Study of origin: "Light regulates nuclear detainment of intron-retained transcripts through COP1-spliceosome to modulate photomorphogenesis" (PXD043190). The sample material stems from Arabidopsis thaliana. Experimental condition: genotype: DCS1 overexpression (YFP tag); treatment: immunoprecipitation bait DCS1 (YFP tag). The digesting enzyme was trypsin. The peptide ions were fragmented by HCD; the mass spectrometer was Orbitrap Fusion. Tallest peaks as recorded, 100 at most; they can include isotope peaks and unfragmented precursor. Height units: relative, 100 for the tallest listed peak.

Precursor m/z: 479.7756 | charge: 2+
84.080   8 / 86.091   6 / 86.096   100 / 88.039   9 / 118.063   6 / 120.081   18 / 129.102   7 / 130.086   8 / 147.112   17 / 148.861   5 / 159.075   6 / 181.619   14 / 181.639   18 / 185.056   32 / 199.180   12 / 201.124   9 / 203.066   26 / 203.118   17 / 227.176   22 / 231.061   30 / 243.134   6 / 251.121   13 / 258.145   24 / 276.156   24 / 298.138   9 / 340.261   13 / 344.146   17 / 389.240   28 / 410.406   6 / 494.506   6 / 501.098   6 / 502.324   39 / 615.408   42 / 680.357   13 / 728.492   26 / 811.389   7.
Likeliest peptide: DDLLLLEK (confidence 0.99)
PTMs: none
Formula: C43H75N9O15
Precursor error: -1.7 ppm
Intensity explained: 71%
Bonds covered: 6 of 7
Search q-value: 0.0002
Protein: Long chain base biosynthesis protein 1 (LCB1, Q94IB8)
Position in protein: 414-421
Observed mass: 957.537 Da
Order not shown by the fragments: none
Ions assigned: [(147.112, "y1+"), (276.156, "y2+"), (389.240, "y3+"), (502.324, "y4+"), (615.408, "y5+"), (728.492, "y6+"), (231.061, "b2+"), (344.146, "b3+"), (129.102, "y1-H2O+"), (130.086, "y1-NH3+"), (258.145, "y2-H2O+"), (88.039, "a1+"), (203.066, "a2+"), (199.180, "int LL-CO"), (227.176, "int LL"), (243.134, "int LE"), (340.261, "int LLL"), (84.080, "imm(K-NH3)"), (86.096, "imm(L/I)")]